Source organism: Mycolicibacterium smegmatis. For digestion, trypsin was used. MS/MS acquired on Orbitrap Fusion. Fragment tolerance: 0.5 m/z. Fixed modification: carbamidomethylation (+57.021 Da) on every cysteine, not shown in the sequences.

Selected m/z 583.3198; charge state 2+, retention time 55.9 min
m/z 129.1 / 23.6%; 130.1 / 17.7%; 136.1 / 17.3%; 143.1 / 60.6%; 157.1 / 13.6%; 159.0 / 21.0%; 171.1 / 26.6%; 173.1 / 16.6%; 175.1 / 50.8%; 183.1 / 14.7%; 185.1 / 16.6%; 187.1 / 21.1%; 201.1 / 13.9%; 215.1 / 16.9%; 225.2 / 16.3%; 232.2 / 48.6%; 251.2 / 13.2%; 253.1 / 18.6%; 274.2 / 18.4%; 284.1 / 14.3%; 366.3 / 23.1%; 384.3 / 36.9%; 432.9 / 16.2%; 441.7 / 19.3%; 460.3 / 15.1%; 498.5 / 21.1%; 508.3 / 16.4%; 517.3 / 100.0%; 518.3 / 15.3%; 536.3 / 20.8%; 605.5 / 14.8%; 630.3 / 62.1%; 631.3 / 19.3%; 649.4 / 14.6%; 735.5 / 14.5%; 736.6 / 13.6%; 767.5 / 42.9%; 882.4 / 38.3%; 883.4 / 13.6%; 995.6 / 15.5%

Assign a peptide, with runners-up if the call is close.
GLLDHLGVEGR (firm)

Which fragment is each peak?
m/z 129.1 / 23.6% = none; 130.1 / 17.7% = none; 136.1 / 17.3% = none; 143.1 / 60.6% = a2; 157.1 / 13.6% = y1-H2O; 159.0 / 21.0% = none; 171.1 / 26.6% = b2; 173.1 / 16.6% = none; 175.1 / 50.8% = y1; 183.1 / 14.7% = none; 185.1 / 16.6% = none; 187.1 / 21.1% = none; 201.1 / 13.9% = none; 215.1 / 16.9% = y2-NH3; 225.2 / 16.3% = none; 232.2 / 48.6% = y2; 251.2 / 13.2% = none; 253.1 / 18.6% = none; 274.2 / 18.4% = none; 284.1 / 14.3% = b3; 366.3 / 23.1% = none; 384.3 / 36.9% = y7(2+); 432.9 / 16.2% = y8-H2O(2+); 441.7 / 19.3% = y8(2+); 460.3 / 15.1% = y4; 498.5 / 21.1% = y9(2+); 508.3 / 16.4% = a5; 517.3 / 100.0% = y5; 518.3 / 15.3% = none; 536.3 / 20.8% = b5; 605.5 / 14.8% = none; 630.3 / 62.1% = y6; 631.3 / 19.3% = y6 M+1; 649.4 / 14.6% = b6; 735.5 / 14.5% = none; 736.6 / 13.6% = none; 767.5 / 42.9% = y7; 882.4 / 38.3% = y8; 883.4 / 13.6% = y8 M+1; 995.6 / 15.5% = y9

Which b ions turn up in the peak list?
b2, b3, b5 and b6.

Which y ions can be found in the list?
y1, y2, y4, y5, y6, y7, y8 and y9.

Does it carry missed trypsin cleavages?
No missed sites.

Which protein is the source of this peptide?
2-hydroxy-6-ketonona-2,4-dienedioic acid hydrolase (MSMEG_6037, A0R523), residues 100 to 110 (not unique: other genes encoding it, 1).